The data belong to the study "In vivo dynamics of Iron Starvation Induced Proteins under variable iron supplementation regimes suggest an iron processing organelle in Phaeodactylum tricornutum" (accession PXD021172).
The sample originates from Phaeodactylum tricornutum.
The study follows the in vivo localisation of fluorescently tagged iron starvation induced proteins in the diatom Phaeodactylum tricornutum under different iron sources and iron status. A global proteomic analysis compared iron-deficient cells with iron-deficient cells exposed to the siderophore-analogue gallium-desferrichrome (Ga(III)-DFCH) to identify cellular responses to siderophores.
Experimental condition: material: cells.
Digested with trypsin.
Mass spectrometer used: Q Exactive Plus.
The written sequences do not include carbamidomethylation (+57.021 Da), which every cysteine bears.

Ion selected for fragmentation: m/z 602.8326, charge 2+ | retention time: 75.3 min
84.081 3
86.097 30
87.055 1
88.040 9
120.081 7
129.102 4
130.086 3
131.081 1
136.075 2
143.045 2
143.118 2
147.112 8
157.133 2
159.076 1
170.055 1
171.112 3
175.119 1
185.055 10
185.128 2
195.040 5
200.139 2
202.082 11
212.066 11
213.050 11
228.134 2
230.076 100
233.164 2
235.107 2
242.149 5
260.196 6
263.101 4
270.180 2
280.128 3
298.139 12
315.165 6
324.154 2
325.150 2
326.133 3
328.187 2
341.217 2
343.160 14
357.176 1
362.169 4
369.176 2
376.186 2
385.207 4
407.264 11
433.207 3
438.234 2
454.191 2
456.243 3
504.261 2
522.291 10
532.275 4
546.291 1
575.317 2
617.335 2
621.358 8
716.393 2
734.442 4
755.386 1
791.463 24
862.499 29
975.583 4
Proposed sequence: DNIAGLVDFLK 99%
Formula: C55H89N13O17; Mass error: +0.6 ppm; Matched intensity: 84%; Protein match: Photosystem II extrinsic protein V (psbV, A0T0C6); Position in protein: 93-103; Observed mass: 1203.651 Da; Order not fixed by the main ion series: D1-N2
Fragment ions:
84.08,imm. K-NH3
86.10,imm. L/I
87.06,imm. N
88.04,a1
120.08,imm. F
129.10,y1-H2O
130.09,y1-NH3
143.12,internal-GL-CO
147.11,y1
157.13,internal-IA-CO
171.11,internal-GL
185.13,internal-IA
200.14,internal-NI-CO
202.08,a2
212.07,b2-H2O
213.05,b2-NH3
228.13,internal-NI
230.08,b2
235.11,internal-DF-CO
242.15,internal-IAG
260.20,y2
263.10,internal-DF
270.18,internal-GLV
315.17,a3
325.15,b3-H2O
326.13,b3-NH3
328.19,internal-LVD
341.22,internal-AGLV
343.16,b3
362.17,internal-VDF
376.19,internal-DFL
385.21,internal-GLVD
407.26,y3
454.19,b5-NH3
522.29,y4
621.36,y5
734.44,y6
791.46,y7
862.50,y8
975.58,y9